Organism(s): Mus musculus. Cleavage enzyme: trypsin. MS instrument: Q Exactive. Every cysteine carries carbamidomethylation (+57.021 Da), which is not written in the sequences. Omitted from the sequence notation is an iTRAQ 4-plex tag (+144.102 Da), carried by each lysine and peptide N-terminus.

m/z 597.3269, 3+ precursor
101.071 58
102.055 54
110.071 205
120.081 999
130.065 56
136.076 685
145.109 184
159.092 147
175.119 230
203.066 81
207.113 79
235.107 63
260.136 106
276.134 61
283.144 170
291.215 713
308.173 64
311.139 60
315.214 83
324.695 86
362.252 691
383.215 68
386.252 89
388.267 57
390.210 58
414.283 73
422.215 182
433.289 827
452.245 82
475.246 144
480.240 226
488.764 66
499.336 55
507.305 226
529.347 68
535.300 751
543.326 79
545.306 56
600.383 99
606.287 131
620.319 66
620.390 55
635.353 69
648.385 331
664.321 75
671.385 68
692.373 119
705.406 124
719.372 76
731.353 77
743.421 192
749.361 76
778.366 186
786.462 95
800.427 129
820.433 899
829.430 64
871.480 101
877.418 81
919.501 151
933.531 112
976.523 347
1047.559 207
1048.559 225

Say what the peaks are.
{"y1 +K": 291.215, "y2 +A": 362.252, "y3 +A": 433.289, "y5 +FY": 743.421, "y7 +GA": 871.480, "b1 +Y": 308.173, "b2 +N": 422.215, "b3 +L": 535.300, "b4 +I": 648.385, "b5 +G": 705.406, "b6 +D": 820.433, "b7 +V": 919.501, "b8 +G": 976.523, "b9 +A": 1047.559, "a3": 507.305, "a4": 620.390, "int YA-CO": 207.113, "int YA": 235.107, "int GAF": 276.134, "int FY-CO": 283.144, "int FY": 311.139, "imm F": 120.081, "imm Y": 136.076, "whole tag": 145.109, "b9 13C": 1048.559}

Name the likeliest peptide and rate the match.
YNLIGDVGAFYAAK
Probability: 0.99
Lower-ranked matches: nothing close

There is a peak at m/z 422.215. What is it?
You are looking at b2 at m/z 422.215, which corresponds to the first 2 residues (YN), charge 1+.

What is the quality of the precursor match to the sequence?
The error is -3.6 ppm relative to the theoretical m/z of 597.3291.

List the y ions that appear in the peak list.
y1, y2, y3, y5 and y7.